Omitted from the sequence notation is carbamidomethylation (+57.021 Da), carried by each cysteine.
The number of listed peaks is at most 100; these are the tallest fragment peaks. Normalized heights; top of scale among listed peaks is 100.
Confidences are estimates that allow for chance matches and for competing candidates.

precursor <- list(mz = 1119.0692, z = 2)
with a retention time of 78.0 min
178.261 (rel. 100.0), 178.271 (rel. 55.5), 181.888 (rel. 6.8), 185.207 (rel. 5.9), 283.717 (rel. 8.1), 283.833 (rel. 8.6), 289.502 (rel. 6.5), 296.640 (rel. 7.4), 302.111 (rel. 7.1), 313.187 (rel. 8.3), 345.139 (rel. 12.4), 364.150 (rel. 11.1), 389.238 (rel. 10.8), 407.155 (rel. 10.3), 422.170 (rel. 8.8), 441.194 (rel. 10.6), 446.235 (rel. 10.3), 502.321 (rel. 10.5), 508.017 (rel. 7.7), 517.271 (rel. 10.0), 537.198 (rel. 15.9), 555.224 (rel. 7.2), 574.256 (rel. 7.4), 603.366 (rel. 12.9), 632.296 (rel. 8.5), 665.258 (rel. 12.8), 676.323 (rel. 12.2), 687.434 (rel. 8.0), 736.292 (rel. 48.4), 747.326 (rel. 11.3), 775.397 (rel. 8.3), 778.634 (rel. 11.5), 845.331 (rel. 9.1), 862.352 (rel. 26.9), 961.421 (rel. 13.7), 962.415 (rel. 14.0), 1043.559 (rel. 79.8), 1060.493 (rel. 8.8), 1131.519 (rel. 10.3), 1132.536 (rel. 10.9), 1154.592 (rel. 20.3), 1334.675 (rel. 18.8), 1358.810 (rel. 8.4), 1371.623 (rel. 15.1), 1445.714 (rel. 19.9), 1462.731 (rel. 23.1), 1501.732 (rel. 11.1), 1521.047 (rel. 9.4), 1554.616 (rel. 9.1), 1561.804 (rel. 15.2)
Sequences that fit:
  AIQTDFVQYQPDLDTILEK - 0.90
PTMs: none
Molecular formula: C101H157N23O34
Theoretical neutral mass: 2236.1263 Da
Precursor mass error: -1.1 ppm
Bonds covered: 8 of 18
Protein: RAD21 cohesin complex component like 1 (RAD21L1, A0A096NV48)
Neutral mass: 2236.124 Da
Order taken from the database: A1-Q3, T4-F6, Y9-Q10, P11-D14, L17-K19
Peak labels:
313.187	b3
345.139	internal-QTD
364.150	internal-TDF
389.238	y3
441.194	internal-PDLD
502.321	y4
603.366	y5
676.323	b6
775.397	b7
1043.559	y9
1154.592	y10-17
1334.675	y11
1445.714	y12-17
1462.731	y12
1501.732	b13-18
1561.804	y13

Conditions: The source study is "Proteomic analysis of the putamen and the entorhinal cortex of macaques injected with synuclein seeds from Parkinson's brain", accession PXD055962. The sample: organism: Papio (baboon). The peptides result from digestion with trypsin. The spectra come from Orbitrap Fusion Lumos, and fragmentation was by HCD.